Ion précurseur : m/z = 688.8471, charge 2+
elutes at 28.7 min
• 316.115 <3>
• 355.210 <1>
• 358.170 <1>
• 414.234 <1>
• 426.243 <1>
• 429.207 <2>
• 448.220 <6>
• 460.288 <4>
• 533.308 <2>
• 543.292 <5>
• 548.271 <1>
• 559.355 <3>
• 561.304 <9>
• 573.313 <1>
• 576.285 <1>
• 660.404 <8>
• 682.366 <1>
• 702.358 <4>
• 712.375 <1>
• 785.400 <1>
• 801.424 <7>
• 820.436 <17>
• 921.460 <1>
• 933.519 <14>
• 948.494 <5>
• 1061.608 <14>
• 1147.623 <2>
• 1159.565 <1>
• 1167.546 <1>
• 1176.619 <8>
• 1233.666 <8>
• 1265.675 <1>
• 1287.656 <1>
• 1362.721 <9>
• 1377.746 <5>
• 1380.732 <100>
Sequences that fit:
1. AEDLFVEFAHKA: high
Calculated monoisotopic mass: 1375.6772 Da | Mass error: +1.8 ppm | Share of listed intensity explained: 13% | Source protein: Spectrin alpha chain, erythrocytic 1 (SPTA1, P02549) | Location: 2041-2052 | Stretches of unproven order: A1-E2
Marked peaks: 316.12 (b3); 355.21 (y3); 426.24 (y4); 573.31 (y5); 702.36 (y6); 801.42 (y7); 948.49 (y8); 1159.57 (b10); 1176.62 (y10); 1287.66 (b11)

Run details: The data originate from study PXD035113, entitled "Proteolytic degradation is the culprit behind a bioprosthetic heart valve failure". Sample source (organism): Homo sapiens. The enzyme used for digestion was trypsin. Acquisition was done on maXis.